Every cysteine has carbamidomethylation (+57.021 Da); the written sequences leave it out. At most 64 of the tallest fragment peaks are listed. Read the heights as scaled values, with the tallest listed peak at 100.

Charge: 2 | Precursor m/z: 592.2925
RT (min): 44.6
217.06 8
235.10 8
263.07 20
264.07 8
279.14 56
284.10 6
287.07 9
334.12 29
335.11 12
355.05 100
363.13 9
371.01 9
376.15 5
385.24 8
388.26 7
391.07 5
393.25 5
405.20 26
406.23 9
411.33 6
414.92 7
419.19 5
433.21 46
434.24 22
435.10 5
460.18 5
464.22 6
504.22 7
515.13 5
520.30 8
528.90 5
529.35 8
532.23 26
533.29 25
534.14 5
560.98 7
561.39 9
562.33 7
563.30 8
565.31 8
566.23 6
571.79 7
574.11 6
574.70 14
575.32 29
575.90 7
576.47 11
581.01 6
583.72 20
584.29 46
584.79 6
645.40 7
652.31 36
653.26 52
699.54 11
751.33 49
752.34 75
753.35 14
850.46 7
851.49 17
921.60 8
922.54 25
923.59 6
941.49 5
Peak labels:
363.13	y3
464.22	y4
565.31	y5
652.31	y6
751.33	y7
376.15	y7(2+)
850.46	y8
921.60	y9
263.07	b2
334.12	b3
433.21	b4
532.23	b5
235.10	a2
405.20	a4
504.22	a5
Proposed peptide: FDAVVSTTSEK, 0.99
Calculated monoisotopic mass: 1182.5768 Da
Bond coverage: 7 of 10
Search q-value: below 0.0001
Organism: Prymnesium parvum
Stretches of unproven order: F1-D2, S9-K11

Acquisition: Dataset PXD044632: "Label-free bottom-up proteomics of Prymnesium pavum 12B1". This sample is of Prymnesium parvum origin. Recorded for this sample: strain: 12B1; material: lyophilized cell pellet; extract: tryptic peptides (urea/SDS lysate). The sample was digested using trypsin. Instrument: Orbitrap Fusion (fragmentation by CID). Fragment masses are of low resolution, good to about 0.5 m/z.